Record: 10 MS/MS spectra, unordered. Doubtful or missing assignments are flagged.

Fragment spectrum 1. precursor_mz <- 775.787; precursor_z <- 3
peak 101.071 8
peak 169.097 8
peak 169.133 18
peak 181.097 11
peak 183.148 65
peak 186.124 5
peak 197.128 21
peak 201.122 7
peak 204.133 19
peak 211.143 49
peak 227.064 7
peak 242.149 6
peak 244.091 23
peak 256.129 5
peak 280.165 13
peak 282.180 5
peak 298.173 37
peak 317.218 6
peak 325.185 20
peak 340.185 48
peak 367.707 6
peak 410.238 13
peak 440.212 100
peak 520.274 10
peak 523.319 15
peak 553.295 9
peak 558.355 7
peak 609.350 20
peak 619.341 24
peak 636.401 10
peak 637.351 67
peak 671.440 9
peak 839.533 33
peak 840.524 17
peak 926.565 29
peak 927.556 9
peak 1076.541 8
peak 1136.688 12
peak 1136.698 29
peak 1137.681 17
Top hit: PIEPTVPVQDLPLSPALQLIGK
Chance of being right: 99%
Lower-ranked matches: none
Chemical formula: C108H181N25O31
Bonds covered: 10 of 21
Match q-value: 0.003
Observed mass: 2324.339 Da
Order not shown by the fragments: P1-I2, P4-V6, P7-L11, P12-L13, P15-A16, Q18-L19, G21-K22
Marked peaks:
440.212	int. PVQD
637.351	b(6)
183.148	a(2)
211.143	b(2)
340.185	b(3)
298.173	int. PTV
839.533	y(8)
1136.698	y(11)
926.565	y(9)
619.341	b(6)-18
244.091	int. QD
197.128	int. VP
325.185	int. PVQ
204.133	y(2)
169.133	int. VP-28
523.319	int. PALQL
410.238	int. PALQ
280.165	int. PTV-18
636.401	int. PALQLI
520.274	b(5)-18
553.295	int. PVQDL
671.440	y(6)
101.071	Imm-Q
169.097	int. PA
558.355	y(5)
201.122	int. TV
242.149	int. LQ
317.218	y(3)
186.124	y(2)-18
256.129	int. SPA
282.180	int. PAL

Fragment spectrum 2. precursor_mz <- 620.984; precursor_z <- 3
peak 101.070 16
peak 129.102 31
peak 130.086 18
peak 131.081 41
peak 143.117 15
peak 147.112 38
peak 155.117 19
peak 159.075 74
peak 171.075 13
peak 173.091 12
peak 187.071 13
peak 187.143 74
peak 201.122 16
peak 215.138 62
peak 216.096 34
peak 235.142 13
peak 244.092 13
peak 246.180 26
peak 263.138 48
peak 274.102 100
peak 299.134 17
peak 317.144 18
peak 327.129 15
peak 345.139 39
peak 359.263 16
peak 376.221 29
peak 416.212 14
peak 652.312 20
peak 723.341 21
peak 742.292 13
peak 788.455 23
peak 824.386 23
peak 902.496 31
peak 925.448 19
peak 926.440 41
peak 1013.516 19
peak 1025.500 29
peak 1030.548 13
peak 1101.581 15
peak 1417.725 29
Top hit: TGDAVTNTAQNTQNK[+57.0215]IK
Chance of being right: 70%
Lower-ranked matches: none
Observed mass: 1859.930 Da
Marked peaks:
274.102	b(3)
159.075	b(2)
131.081	a(2)
345.139	b(4)
147.112	y(1)
129.102	y(1)-18
902.496	y(7)
1417.725	y(12)
788.455	y(6)
1013.516	y(8)-17
317.144	a(4)
130.086	y(1)-17
101.070	Imm-Q
327.129	b(4)-18
1101.581	y(9)
416.212	int. VTNT
244.092	int. GDA
1030.548	y(8)

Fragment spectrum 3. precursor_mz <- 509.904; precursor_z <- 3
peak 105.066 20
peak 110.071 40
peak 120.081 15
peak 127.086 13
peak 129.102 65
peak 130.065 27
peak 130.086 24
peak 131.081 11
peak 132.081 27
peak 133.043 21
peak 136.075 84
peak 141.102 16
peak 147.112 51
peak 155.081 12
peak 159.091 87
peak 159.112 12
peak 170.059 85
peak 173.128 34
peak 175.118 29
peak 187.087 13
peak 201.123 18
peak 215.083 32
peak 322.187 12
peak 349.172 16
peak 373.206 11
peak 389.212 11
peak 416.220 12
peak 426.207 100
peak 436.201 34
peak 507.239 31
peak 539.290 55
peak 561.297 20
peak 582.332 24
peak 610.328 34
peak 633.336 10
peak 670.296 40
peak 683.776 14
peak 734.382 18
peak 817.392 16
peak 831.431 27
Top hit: RPGDIASC[+57.0215]YASSDK selected as M+1
Chance of being right: 99%
Lower-ranked matches: none
Chemical formula: C62H99N19O24S
Bonds covered: 8 of 13
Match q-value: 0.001
Observed mass: 1526.690 Da (M+1 peak)
Order not shown by the fragments: R1-D4, S7-C8, S12-D13
Marked peaks:
426.207	b(4)
136.075	Imm-Y
129.102	y(1)-18
539.290	b(5)
147.112	y(1)
670.296	y(6)
436.201	y(4)
610.328	b(6)
507.239	y(5)
582.332	a(6)
130.086	y(1)-17
133.043	Imm-C(cam)
349.172	y(3)

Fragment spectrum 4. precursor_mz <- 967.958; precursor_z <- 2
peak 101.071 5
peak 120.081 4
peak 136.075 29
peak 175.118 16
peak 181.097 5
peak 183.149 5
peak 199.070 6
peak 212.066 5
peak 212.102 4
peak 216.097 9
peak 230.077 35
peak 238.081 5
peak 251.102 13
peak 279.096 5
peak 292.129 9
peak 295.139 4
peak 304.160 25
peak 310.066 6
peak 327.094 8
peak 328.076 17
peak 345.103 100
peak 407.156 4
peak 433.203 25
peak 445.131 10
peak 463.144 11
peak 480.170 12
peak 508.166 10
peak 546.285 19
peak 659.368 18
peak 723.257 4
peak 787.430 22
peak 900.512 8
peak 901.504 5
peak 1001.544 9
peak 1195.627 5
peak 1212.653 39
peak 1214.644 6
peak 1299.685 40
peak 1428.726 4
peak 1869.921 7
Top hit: DNDYQSPNTLQLLEER
Chance of being right: 99%
Lower-ranked matches: none
Chemical formula: C81H127N23O32
Bonds covered: 12 of 15
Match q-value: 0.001
Observed mass: 1933.901 Da
Order not shown by the fragments: D1-N2, P7-T9
Marked peaks:
345.103	b(3)
1299.685	y(11)
1212.653	y(10)
230.077	b(2)
136.075	Imm-Y
304.160	y(2)
433.203	y(3)
787.430	y(6)
546.285	y(4)
659.368	y(5)
328.076	b(3)-17
175.118	y(1)
251.102	int. DY-28
480.170	a(4)
508.166	b(4)
216.097	int. QS
292.129	int. YQ
327.094	b(3)-18
900.512	y(7)
279.096	int. DY
212.066	b(2)-18
1195.627	y(10)-17
101.071	Imm-Q
212.102	int. PN
723.257	b(6)
407.156	int. DYQ

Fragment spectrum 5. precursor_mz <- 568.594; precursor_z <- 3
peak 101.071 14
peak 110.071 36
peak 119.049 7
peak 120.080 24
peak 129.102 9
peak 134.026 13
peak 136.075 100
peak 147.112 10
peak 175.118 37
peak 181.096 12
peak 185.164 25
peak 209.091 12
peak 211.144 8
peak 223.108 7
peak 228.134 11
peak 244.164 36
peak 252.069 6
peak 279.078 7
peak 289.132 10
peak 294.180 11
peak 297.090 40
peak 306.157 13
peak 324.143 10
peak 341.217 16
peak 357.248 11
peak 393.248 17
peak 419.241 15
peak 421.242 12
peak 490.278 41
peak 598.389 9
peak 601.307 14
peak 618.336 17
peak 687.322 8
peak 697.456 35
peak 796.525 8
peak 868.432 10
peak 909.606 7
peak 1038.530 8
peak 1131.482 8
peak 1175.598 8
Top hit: C[+57.0215]YGFHGLSYQAIMR selected as M+1
Chance of being right: 90%
Lower-ranked matches: none
Chemical formula: C76H111N21O20S2
Bonds covered: 8 of 13
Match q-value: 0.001
Observed mass: 1702.760 Da (M+1 peak)
Order not shown by the fragments: C1-F4, G6-L7, S8-Y9
Marked peaks:
136.075	Imm-Y
490.278	y(4)
175.118	y(1)
110.071	Imm-H
120.080	Imm-F
618.336	y(5)
419.241	y(3)
601.307	y(5)-17
101.071	Imm-Q
306.157	y(2)
868.432	y(7)
289.132	y(2)-17
1175.598	y(10)
1038.530	y(9)

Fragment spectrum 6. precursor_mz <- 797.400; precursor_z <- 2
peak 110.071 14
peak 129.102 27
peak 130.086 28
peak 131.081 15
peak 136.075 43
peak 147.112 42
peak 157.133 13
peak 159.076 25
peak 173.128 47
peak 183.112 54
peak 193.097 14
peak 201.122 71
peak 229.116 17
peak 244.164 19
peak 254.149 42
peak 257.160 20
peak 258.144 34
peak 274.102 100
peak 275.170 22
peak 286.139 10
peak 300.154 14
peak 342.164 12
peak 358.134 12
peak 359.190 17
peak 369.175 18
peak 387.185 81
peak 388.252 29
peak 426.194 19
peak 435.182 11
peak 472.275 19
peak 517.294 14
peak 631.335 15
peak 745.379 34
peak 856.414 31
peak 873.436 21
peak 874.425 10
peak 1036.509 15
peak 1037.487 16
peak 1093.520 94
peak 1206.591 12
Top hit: LSADLGYQNNELQK selected as M+1
Chance of being right: 99%
Lower-ranked matches: none
Chemical formula: C68H109N19O25
Bonds covered: 11 of 13
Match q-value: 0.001
Observed mass: 1592.785 Da (M+1 peak)
Order not shown by the fragments: L1-S2, A3-D4
Marked peaks:
274.102	int. SAD
1093.520	y(9)
387.185	b(4)
201.122	b(2)
183.112	b(2)-18
173.128	a(2)
136.075	Imm-Y
147.112	y(1)
254.149	b(3)-18
258.144	y(2)-17
745.379	y(6)
856.414	y(7)-17
388.252	y(3)
130.086	y(1)-17
129.102	y(1)-18
159.076	int. SA
275.170	y(2)
873.436	y(7)
257.160	y(2)-18
244.164	a(3)
369.175	b(4)-18
229.116	int. DL
359.190	a(4)
631.335	y(5)
1036.509	y(8)
131.081	int. SA-28
300.154	int. ADL
517.294	y(4)
358.134	int. NNE
1206.591	y(10)
286.139	int. DLG

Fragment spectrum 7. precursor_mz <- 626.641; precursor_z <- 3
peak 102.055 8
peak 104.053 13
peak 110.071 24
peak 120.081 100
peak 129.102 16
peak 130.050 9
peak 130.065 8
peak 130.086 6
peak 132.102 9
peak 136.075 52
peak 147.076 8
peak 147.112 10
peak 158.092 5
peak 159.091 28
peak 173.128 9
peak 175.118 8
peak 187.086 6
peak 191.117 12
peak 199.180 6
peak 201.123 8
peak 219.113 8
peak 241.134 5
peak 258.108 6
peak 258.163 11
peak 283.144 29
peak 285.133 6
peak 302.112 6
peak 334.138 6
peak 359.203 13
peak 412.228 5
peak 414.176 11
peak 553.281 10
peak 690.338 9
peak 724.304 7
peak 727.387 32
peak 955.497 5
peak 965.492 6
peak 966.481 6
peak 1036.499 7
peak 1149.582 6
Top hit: FADWMTAVVEPAFHQK selected as M+1
Chance of being right: 85%
Lower-ranked matches: none
Chemical formula: C88H125N21O23S
Bonds covered: 6 of 15
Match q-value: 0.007
Observed mass: 1876.901 Da (M+1 peak)
Order not shown by the fragments: F1-A2, W4-V8, V9-E10, P11-F13, H14-Q15
Marked peaks:
120.081	Imm-F
727.387	y(6)
159.091	Imm-W
110.071	Imm-H
129.102	y(1)-18
104.053	Imm-M
191.117	a(2)
147.112	y(1)
219.113	b(2)
102.055	Imm-E
285.133	int. FH
334.138	b(3)
302.112	int. DW
130.086	y(1)-17
412.228	y(3)
955.497	y(8)

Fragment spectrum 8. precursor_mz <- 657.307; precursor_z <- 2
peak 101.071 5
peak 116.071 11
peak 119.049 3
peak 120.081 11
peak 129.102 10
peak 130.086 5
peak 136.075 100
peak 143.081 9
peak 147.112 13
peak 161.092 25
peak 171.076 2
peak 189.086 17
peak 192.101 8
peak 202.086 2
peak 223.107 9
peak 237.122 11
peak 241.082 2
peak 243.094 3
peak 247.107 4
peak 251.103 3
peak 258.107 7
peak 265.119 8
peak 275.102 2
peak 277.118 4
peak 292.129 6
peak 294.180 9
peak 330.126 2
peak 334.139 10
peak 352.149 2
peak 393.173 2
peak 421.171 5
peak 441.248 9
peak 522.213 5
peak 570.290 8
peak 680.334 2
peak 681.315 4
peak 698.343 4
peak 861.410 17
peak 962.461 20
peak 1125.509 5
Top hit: TSYTYQEFFK
Chance of being right: 75%
Lower-ranked matches: none
Observed mass: 1312.599 Da
Marked peaks:
136.075	Imm-Y
161.092	a(2)
962.461	y(7)
861.410	y(6)
189.086	b(2)
147.112	y(1)
120.081	Imm-F
237.122	int. YT-28
334.139	b(3)-18
129.102	y(1)-18
294.180	y(2)
223.107	int. SY-28
441.248	y(3)
570.290	y(4)
265.119	int. YT
258.107	int. QE
292.129	int. YQ
421.171	int. YQE
130.086	y(1)-17
101.071	Imm-Q
681.315	y(5)-17
247.107	int. YT-18
698.343	y(5)
277.118	int. EF
251.103	int. SY
393.173	int. TYQ
171.076	b(2)-18
352.149	b(3)
680.334	y(5)-18

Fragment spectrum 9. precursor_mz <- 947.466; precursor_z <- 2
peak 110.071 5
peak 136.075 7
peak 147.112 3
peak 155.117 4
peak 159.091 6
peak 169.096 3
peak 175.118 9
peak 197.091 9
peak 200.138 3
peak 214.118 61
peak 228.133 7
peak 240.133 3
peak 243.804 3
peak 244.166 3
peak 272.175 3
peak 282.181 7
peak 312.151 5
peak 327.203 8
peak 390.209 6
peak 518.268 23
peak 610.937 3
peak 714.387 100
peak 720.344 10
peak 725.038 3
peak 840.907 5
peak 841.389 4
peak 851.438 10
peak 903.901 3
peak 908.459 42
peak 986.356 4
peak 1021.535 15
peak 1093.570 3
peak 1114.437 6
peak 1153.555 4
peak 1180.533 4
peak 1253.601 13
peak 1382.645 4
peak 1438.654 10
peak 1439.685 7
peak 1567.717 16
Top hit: VNIEGGAC[+57.0215]ALGHPVGASGAR selected as M+1
Chance of being right: 75%
Lower-ranked matches: VN[+0.9840]IEGGAC[+57.0215]ALGHPVGASGAR (15%)
Deamidation and a 13C precursor both add about 1 Da.
Observed mass: 1892.917 Da (M+1 peak)
Marked peaks (first sequence):
714.387	y(8)
214.118	b(2)
908.459	y(10)
518.268	y(6)
1021.535	y(11)
851.438	y(9)
197.091	b(2)-17
175.118	y(1)
327.203	b(3)
228.133	int. NI
390.209	y(4)
110.071	Imm-H
200.138	int. NI-28

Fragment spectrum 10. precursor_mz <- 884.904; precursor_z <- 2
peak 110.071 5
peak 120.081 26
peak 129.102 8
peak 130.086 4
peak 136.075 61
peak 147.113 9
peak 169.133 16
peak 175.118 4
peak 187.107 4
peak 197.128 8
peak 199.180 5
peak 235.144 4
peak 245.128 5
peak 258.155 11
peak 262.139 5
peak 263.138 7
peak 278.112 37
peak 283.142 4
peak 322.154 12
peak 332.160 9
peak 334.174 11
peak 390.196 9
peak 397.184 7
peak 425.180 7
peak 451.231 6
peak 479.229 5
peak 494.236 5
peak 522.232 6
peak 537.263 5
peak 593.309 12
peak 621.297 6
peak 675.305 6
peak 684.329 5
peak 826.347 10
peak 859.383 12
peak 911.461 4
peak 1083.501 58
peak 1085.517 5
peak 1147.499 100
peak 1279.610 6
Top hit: GGYFPVPPVDSSQDM[+15.9949]R selected as M+1
Chance of being right: 75%
Lower-ranked matches: none
Observed mass: 1767.793 Da (M+1 peak)
Marked peaks:
1147.499	y(10)
136.075	Imm-Y
1083.501	y(10)-64
278.112	b(3)
120.081	Imm-F
169.133	int. PV-28
322.154	y(2)
593.309	a(6)
258.155	y(2)-64
197.128	int. PV
397.184	a(4)
425.180	b(4)
522.232	b(5)
621.297	b(6)
675.305	y(6)-64
494.236	a(5)
245.128	int. FP
175.118	y(1)

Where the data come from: Proteolysis was carried out with trypsin. The data come from Q Exactive. Fragment peaks have been charge-reduced to 1+ wherever their charge could be determined.